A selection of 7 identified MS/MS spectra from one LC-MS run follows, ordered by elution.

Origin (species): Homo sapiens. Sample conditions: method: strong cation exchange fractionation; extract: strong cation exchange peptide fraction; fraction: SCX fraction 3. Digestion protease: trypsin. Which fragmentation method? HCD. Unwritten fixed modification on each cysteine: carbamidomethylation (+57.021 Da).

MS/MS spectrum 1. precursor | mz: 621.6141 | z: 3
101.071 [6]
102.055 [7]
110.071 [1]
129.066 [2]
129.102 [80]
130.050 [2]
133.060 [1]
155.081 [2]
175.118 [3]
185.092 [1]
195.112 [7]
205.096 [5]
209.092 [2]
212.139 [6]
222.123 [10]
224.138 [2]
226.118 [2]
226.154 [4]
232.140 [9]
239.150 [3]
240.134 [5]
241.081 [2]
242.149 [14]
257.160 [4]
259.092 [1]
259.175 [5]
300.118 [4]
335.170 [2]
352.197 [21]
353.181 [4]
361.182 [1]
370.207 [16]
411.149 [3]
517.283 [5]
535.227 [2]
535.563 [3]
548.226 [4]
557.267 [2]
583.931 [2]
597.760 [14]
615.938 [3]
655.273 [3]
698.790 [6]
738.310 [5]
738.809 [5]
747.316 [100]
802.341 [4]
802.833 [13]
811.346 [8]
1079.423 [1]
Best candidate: (ac)-AKQPSDVSSECDREGR [almost certain, 99%]
PTMs: acetylation on the N-terminus
Bonds covered: 11 of 15
Stretches of unproven order: S8-D12
Annotated peaks:
m/z 101.071: imm(Q)
m/z 102.055: imm(E)
m/z 175.118: y1
m/z 185.092: int. PS
m/z 224.138: b2-H2O
m/z 226.118: int. QP
m/z 232.140: y2
m/z 242.149: b2
m/z 257.160: int. KQ
m/z 300.118: int. PSD
m/z 352.197: b3-H2O
m/z 353.181: b3-NH3
m/z 361.182: y3
m/z 370.207: b3
m/z 517.283: y4
m/z 548.226: y9++
m/z 583.931: y15+++
m/z 597.760: y10++
m/z 615.938: p-NH3+++
m/z 655.273: y11++
m/z 698.790: y12++
m/z 738.310: y13-H2O++
m/z 738.809: y13-NH3++
m/z 747.316: y13++
m/z 802.341: y14-H2O++
m/z 802.833: y14-NH3++
m/z 811.346: y14++

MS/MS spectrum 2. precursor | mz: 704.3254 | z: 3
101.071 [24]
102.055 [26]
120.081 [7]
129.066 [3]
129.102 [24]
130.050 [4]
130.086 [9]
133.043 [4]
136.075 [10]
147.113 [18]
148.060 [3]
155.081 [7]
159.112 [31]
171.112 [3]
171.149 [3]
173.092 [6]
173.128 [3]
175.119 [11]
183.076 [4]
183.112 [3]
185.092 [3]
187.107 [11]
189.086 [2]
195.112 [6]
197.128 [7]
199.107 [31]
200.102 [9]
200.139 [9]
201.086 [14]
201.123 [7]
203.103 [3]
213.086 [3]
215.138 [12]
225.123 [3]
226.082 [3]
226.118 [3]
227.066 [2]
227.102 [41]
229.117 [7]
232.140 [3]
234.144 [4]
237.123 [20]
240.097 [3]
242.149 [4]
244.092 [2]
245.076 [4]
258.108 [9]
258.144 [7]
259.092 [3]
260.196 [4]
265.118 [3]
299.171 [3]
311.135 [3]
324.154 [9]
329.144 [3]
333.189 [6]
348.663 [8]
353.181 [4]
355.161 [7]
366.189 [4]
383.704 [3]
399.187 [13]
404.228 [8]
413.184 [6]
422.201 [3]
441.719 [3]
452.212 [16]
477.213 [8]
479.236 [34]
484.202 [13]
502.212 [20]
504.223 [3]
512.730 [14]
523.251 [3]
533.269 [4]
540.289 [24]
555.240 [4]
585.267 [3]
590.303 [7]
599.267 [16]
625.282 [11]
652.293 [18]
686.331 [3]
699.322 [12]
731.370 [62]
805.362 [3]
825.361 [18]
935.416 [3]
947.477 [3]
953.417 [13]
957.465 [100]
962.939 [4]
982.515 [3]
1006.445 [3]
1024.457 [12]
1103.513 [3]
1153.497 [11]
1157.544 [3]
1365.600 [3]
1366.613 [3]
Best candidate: KEDEPPEQAEPEPTEAWK isolated at M+1 [highly likely, 90%]
PTMs: none
Bonds covered: 13 of 17
Stretches of unproven order: K1-E2, D3-E4, P11-E12, P13-T14
Annotated peaks:
m/z 101.071: imm(Q)
m/z 102.055: imm(E)
m/z 129.102: y1-H2O
m/z 130.086: y1-NH3
m/z 147.113: y1
m/z 171.112: int. PT-CO
m/z 173.092: int. AE-CO
m/z 183.076: int. AE-H2O
m/z 195.112: int. PP
m/z 199.107: int. PT
m/z 200.102: int. QA
m/z 201.086: int. AE
m/z 227.066: int. ED-H2O
m/z 227.102: int. EP
m/z 240.097: int. EQ-H2O
m/z 245.076: int. ED
m/z 258.108: int. EQ
m/z 258.144: b2
m/z 311.135: int. EQA-H2O
m/z 324.154: int. EPP
m/z 329.144: int. EQA
m/z 333.189: y2
m/z 348.663: b6++
m/z 355.161: b3-H2O
m/z 366.189: y6++
m/z 399.187: int. PTEA
m/z 404.228: y3
m/z 413.184: b7++
m/z 422.201: y7-NH3++
m/z 452.212: int. PPEQ
m/z 477.213: b8++
m/z 479.236: y8++
m/z 484.202: b4-H2O
m/z 502.212: b4
m/z 504.223: b9-NH3++
m/z 512.730: b9++
m/z 523.251: int. PPEQA
m/z 533.269: y4
m/z 555.240: int. PEQAE
m/z 585.267: int. PTEAW
m/z 599.267: b5
m/z 625.282: int. PEPTEA
m/z 652.293: int. PPEQAE
m/z 731.370: y6
m/z 825.361: b7
m/z 935.416: b8-H2O
m/z 953.417: b8
m/z 957.465: y8
m/z 1006.445: b9-H2O
m/z 1024.457: b9
m/z 1153.497: b10
m/z 1157.544: y10

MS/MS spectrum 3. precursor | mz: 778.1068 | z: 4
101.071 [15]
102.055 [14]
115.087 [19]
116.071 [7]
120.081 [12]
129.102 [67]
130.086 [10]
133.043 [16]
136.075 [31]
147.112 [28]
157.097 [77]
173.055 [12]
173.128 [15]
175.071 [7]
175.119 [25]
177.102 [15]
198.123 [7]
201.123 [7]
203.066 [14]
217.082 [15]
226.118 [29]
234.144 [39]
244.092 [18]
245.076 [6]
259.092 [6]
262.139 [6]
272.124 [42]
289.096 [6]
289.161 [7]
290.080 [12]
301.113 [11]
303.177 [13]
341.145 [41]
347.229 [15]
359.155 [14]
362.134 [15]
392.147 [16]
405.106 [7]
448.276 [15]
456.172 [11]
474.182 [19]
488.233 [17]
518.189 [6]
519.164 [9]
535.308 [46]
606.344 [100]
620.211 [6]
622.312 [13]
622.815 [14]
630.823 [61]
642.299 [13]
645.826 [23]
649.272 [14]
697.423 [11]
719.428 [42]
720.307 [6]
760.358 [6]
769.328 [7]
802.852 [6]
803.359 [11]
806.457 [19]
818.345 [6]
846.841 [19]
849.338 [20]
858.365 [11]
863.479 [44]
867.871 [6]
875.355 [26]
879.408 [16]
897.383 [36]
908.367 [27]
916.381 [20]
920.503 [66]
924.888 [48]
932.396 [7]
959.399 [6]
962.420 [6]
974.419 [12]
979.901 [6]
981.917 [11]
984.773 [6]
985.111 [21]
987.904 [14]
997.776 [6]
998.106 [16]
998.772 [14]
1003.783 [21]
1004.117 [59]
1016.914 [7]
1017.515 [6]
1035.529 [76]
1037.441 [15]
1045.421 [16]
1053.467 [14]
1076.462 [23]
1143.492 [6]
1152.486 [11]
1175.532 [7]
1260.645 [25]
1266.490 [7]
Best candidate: VGDSDGSSNLDGKKEDEDPQDGGSLASTLSK isolated at M+1 [highly likely, 90%]
PTMs: none
Bonds covered: 20 of 30
Stretches of unproven order: G6-L10, D11-D16, E17-D18
Annotated peaks:
m/z 101.071: imm(Q)
m/z 102.055: imm(E)
m/z 129.102: a2
m/z 130.086: y1-NH3
m/z 147.112: y1
m/z 157.097: b2
m/z 173.055: int. GD
m/z 173.128: int. SL-CO
m/z 175.071: int. SS
m/z 198.123: int. PQ-CO
m/z 201.123: int. SL
m/z 203.066: int. DS
m/z 217.082: int. ED-CO
m/z 226.118: int. PQ
m/z 234.144: y2
m/z 244.092: int. QD
m/z 245.076: int. ED
m/z 272.124: b3
m/z 301.113: int. QDG
m/z 341.145: b4-H2O
m/z 347.229: y3
m/z 359.155: b4
m/z 448.276: y4
m/z 456.172: b5-H2O
m/z 474.182: b5
m/z 535.308: y5
m/z 606.344: y6
m/z 622.312: y13-NH3++
m/z 622.815: y13-NH3++ M+1
m/z 630.823: y13++
m/z 649.272: b19+++
m/z 719.428: y7
m/z 802.852: b16++
m/z 803.359: b16++ M+1
m/z 806.457: y8
m/z 858.365: b17-H2O++
m/z 863.479: y9
m/z 916.381: b18-NH3++
m/z 920.503: y10
m/z 924.888: b18++
m/z 932.396: b10
m/z 984.773: y29+++
m/z 985.111: y29+++ M+1
m/z 1003.783: y30+++
m/z 1004.117: y30+++ M+1
m/z 1017.515: y11-H2O
m/z 1035.529: y11
m/z 1037.441: b20++
m/z 1260.645: y13

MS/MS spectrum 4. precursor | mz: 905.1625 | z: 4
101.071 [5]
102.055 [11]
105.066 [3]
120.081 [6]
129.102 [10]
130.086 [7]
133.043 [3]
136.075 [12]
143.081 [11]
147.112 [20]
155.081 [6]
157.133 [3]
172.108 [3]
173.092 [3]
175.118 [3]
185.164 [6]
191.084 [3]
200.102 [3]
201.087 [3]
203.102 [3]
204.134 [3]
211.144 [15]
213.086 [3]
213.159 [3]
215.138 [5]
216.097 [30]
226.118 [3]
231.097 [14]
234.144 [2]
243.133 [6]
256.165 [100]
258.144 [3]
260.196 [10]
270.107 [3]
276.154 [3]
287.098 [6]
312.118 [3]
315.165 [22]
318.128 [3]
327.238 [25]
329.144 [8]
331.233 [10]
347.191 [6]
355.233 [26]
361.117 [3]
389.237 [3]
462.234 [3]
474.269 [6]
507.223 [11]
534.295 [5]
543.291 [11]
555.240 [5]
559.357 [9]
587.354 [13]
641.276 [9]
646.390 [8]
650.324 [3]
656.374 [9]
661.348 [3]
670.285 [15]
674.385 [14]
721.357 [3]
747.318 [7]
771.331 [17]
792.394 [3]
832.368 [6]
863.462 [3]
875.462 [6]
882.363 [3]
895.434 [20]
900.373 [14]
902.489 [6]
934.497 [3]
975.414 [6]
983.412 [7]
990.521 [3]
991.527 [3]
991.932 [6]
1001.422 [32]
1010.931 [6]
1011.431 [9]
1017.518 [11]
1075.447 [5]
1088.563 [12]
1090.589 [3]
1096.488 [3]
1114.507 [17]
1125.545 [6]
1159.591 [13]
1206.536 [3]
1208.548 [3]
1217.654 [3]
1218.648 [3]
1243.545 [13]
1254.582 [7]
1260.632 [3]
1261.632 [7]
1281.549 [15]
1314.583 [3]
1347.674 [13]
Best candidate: AALVPNEERPMGTGPDPDGLDGNAELTETYCAEK [highly likely, 90%]
PTMs: only the fixed ones
Bonds covered: 15 of 33
Stretches of unproven order: P5-D16, P17-N23
Annotated peaks:
m/z 102.055: imm(E)
m/z 129.102: y1-H2O
m/z 130.086: y1-NH3
m/z 133.043: imm(C(cam))
m/z 136.075: imm(Y)
m/z 143.081: b2
m/z 147.112: y1
m/z 216.097: int. GTG
m/z 256.165: b3
m/z 258.144: y2-H2O
m/z 270.107: int. GPD
m/z 276.154: y2
m/z 287.098: int. DGN
m/z 327.238: a4
m/z 347.191: y3
m/z 355.233: b4
m/z 361.117: int. CAE
m/z 507.223: y4
m/z 555.240: int. PDGLDG
m/z 670.285: y5
m/z 771.331: y6
m/z 882.363: y7-H2O
m/z 900.373: y7
m/z 983.412: y8-H2O
m/z 991.932: y18++
m/z 1001.422: y8
m/z 1096.488: y9-H2O
m/z 1114.507: y9
m/z 1243.545: y10
m/z 1314.583: y11

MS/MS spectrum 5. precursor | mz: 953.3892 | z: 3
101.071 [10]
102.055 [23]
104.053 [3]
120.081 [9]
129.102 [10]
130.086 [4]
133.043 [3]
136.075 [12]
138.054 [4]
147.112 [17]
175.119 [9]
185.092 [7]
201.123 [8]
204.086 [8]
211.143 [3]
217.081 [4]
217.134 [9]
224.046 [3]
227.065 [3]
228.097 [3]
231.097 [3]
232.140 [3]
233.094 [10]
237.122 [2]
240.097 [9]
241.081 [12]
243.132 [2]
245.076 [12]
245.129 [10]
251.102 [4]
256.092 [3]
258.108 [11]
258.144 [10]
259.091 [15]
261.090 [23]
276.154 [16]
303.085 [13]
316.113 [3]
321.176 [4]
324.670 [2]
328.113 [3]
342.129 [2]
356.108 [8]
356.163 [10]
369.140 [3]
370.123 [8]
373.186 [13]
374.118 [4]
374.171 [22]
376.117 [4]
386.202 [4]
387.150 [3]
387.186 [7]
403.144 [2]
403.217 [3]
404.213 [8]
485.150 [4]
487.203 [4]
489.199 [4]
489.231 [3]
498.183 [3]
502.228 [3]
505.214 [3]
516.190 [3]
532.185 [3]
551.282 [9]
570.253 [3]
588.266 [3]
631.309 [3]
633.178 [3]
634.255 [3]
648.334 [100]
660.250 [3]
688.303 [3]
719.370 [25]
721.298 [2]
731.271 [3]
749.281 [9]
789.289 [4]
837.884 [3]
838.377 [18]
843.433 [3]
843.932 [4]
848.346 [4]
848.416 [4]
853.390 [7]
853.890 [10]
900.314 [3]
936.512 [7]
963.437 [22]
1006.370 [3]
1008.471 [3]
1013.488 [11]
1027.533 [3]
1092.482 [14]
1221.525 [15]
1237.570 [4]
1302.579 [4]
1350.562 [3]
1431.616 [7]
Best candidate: EMLMEDVGSEEEQEEEDEAPFQEK isolated at M+1 [highly likely, 90%]
PTMs: none
Bonds covered: 17 of 23
Stretches of unproven order: E1-M2, G8-Q13
Annotated peaks:
m/z 101.071: imm(Q)
m/z 102.055: a1
m/z 104.053: imm(M)
m/z 120.081: imm(F)
m/z 129.102: y1-H2O
m/z 130.086: y1-NH3
m/z 147.112: y1
m/z 217.081: int. SE
m/z 227.065: int. ED-H2O
m/z 231.097: int. EE-CO
m/z 233.094: a2
m/z 240.097: int. EQ-H2O
m/z 241.081: int. EE-H2O
m/z 245.076: int. ED
m/z 245.129: int. ML
m/z 258.108: int. EQ
m/z 258.144: y2-H2O
m/z 259.091: int. EE
m/z 261.090: b2
m/z 276.154: y2
m/z 316.113: int. DEA
m/z 324.670: y5++
m/z 356.108: int. EED-H2O
m/z 356.163: b3-H2O
m/z 369.140: int. EEQ-H2O
m/z 373.186: int. PFQ
m/z 374.118: int. EED
m/z 374.171: b3
m/z 376.117: int. MED
m/z 386.202: y3-H2O
m/z 387.150: int. EEQ
m/z 387.186: y3-NH3
m/z 403.144: int. GSEE
m/z 404.213: y3
m/z 487.203: b4-H2O
m/z 489.199: int. LMED
m/z 502.228: int. PFQE
m/z 505.214: b4
m/z 516.190: int. EEEQ
m/z 551.282: y4
m/z 631.309: y5-NH3
m/z 634.255: b5
m/z 648.334: y5
m/z 719.370: y6
m/z 731.271: b6-H2O
m/z 749.281: b6
m/z 848.346: b7
m/z 848.416: y7
m/z 963.437: y8
m/z 1092.482: y9
m/z 1221.525: y10
m/z 1350.562: y11

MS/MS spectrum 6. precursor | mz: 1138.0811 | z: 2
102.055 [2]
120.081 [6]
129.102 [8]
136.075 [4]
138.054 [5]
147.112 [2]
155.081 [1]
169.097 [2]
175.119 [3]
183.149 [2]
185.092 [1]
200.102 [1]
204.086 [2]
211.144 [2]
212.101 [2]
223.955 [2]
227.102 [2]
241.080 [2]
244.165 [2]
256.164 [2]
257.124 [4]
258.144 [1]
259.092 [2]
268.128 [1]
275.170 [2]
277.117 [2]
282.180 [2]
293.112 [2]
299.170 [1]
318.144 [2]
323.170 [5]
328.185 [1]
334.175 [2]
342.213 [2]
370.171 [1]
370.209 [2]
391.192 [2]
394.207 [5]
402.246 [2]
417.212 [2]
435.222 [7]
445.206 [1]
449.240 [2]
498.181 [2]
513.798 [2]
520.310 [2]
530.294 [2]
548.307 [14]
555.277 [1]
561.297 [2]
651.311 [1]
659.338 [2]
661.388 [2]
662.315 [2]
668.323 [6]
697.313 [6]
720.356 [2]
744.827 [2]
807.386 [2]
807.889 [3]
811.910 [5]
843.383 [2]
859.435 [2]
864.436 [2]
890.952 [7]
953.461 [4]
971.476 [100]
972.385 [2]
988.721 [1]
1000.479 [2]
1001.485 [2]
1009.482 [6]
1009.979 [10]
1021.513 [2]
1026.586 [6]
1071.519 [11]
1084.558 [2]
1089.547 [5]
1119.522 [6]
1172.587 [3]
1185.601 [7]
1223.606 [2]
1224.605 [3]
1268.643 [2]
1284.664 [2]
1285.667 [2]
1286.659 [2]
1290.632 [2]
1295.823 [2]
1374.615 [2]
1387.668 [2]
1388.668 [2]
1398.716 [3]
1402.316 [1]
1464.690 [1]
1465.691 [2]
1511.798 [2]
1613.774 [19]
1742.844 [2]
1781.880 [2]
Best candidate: AQGLYETINVTIPPGTQTDQK isolated at M+1 [highly likely, 90%]
PTMs: none
Bonds covered: 13 of 20
Stretches of unproven order: A1-Q2, Y5-E6, P13-G15, T16-D19
Annotated peaks:
m/z 102.055: imm(E)
m/z 129.102: y1-H2O
m/z 136.075: imm(Y)
m/z 147.112: y1
m/z 200.102: b2
m/z 257.124: b3
m/z 258.144: y2-NH3
m/z 275.170: y2
m/z 299.170: int. QGL
m/z 334.175: int. GLY
m/z 342.213: a4
m/z 370.209: b4
m/z 662.315: b6
m/z 720.356: y6
m/z 953.461: y9-H2O
m/z 971.476: y9
m/z 1084.558: y10
m/z 1089.547: b10
m/z 1172.587: b11-H2O
m/z 1185.601: y11
m/z 1284.664: y12
m/z 1285.667: b12-H2O
m/z 1286.659: b12-NH3
m/z 1398.716: y13
m/z 1511.798: y14

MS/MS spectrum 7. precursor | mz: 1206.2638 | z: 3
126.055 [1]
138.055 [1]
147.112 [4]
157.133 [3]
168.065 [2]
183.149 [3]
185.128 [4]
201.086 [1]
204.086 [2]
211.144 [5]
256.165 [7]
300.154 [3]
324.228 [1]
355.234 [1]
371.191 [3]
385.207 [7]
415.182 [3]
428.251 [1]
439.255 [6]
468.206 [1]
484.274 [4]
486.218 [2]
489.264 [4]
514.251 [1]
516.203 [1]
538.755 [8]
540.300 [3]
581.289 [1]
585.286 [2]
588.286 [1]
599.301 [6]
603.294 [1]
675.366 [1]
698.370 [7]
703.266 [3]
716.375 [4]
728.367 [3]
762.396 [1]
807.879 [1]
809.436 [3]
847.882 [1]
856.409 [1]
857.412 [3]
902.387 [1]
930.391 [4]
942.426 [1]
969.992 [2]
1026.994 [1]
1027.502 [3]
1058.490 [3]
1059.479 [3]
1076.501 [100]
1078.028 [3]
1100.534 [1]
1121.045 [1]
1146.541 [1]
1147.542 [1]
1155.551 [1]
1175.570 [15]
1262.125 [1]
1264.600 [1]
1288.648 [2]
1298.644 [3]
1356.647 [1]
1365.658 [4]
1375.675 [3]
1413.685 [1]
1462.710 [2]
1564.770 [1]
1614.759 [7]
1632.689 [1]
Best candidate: AIAEVDVGTDKAQNSDPILDTSSLVPGCSSVDNIK isolated at M+1 [highly likely, 90%]
PTMs: only the fixed ones
Bonds covered: 19 of 34
Stretches of unproven order: A1-I2, G8-Q13, N14-D16, I18-D20, P26-C28, S30-V31, D32-I34
Annotated peaks:
m/z 147.112: y1
m/z 157.133: a2
m/z 183.149: int. PI-CO
m/z 185.128: b2
m/z 201.086: int. AE
m/z 211.144: int. PI
m/z 256.165: b3
m/z 300.154: int. AEV
m/z 324.228: int. PIL
m/z 371.191: int. VDVG
m/z 385.207: b4
m/z 415.182: int. AEVD
m/z 439.255: int. DPIL
m/z 484.274: b5
m/z 489.264: y4
m/z 538.755: y10++
m/z 540.300: int. PILDT
m/z 581.289: b6-H2O
m/z 588.286: y11++
m/z 599.301: b6
m/z 675.366: y6
m/z 698.370: b7
m/z 762.396: y7
m/z 807.879: b16++
m/z 856.409: b17++
m/z 1026.994: b20++
m/z 1027.502: b20++ M+1
m/z 1058.490: y10-H2O
m/z 1059.479: y10-NH3
m/z 1076.501: y10
m/z 1121.045: b22++
m/z 1155.551: b23-H2O++
m/z 1175.570: y11
m/z 1262.125: b25-NH3++
m/z 1288.648: y12
m/z 1298.644: b13
m/z 1375.675: y13
m/z 1462.710: y14
m/z 1614.759: b16